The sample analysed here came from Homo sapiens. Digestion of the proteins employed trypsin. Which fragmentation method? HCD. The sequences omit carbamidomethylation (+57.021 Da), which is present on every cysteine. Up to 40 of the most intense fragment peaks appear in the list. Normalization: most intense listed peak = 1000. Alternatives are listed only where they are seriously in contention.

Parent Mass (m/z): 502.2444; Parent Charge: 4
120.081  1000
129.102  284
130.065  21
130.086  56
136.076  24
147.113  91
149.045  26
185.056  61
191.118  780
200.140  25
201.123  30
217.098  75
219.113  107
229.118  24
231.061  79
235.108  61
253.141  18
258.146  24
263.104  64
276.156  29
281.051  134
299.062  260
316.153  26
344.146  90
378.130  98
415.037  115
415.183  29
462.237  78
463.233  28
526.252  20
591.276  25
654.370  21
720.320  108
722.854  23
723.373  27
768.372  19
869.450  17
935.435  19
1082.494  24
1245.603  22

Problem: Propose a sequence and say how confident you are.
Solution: AFDDIAKYFSKEEWEK
Confidence: secure
Could also be: n/a

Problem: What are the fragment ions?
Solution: 147.113 -> y1; 276.156 -> y2; 462.237 -> y3; 591.276 -> y4; 720.320 -> y5; 935.435 -> y7; 1082.494 -> y8; 1245.603 -> y9; 722.854 -> y11^2+; 219.113 -> b2; 129.102 -> y1-H2O; 130.086 -> y1-NH3; 258.146 -> y2-H2O; 191.118 -> a2; 200.140 -> internal-AK; 201.123 -> internal-DI-CO; 217.098 -> internal-FS-H2O; 229.118 -> internal-DI; 231.061 -> internal-DD; 235.108 -> internal-FS; 263.104 -> internal-FD; 344.146 -> internal-DDI; 378.130 -> internal-FDD; 415.183 -> internal-DDIA; 120.081 -> imm(F); 136.076 -> imm(Y)

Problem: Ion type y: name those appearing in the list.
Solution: y1, y2, y3, y4, y5, y7, y8, y9 and y11.

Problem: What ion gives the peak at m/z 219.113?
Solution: m/z 219.113 is labelled b2, which refers to the first 2 residues (AF), charge 1+.